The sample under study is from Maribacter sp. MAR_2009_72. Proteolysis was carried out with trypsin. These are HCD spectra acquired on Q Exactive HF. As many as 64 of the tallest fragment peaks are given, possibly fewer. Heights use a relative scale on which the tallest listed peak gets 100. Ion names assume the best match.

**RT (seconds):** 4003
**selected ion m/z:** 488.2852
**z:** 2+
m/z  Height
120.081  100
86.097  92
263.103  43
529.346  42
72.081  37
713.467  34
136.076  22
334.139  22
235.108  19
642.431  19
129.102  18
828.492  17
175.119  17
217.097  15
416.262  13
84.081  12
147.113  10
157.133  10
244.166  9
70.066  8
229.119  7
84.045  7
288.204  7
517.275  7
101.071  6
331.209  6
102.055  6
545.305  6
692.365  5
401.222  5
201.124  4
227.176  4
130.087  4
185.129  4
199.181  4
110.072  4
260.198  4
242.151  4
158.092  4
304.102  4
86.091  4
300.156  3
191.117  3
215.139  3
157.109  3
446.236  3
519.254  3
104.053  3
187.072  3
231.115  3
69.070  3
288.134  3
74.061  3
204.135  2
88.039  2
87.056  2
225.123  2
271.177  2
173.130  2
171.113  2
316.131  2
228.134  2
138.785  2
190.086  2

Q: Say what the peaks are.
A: 175.119 y1+ +R | 288.204 y2+ +L | 416.262 y3+ +Q | 529.346 y4+ +L | 642.431 y5+ +L | 713.467 y6+ +A | 828.492 y7+ +D | 263.103 b2+ +FD | 334.139 b3+ +A | 157.109 y1-H2O+ | 158.092 y1-NH3+ | 271.177 y2-NH3+ | 316.131 b3-H2O+ | 235.108 a2+ | 157.133 internal AL-CO | 185.129 internal AL | 187.072 internal DA | 199.181 internal LL-CO | 227.176 internal LL | 242.151 internal LQ | 300.156 internal DAL | 84.045 imm(Q-NH3) | 86.097 imm(L/I) | 88.039 imm(D) | 101.071 imm(Q) | 120.081 imm(F)

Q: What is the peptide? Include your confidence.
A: FDALLQLR (99%)

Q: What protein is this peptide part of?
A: Small ribosomal subunit protein uS5 (rpsE, A0A1H4NCK1, Maribacter dokdonensis), residues 148 to 155; it is shared, with other genes numbering 1.

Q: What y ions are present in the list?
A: y1, y2, y3, y4, y5, y6 and y7.

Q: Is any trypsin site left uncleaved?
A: It has none.

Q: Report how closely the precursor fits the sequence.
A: Since the calculated m/z is 488.2847, the error works out to +1.0 ppm.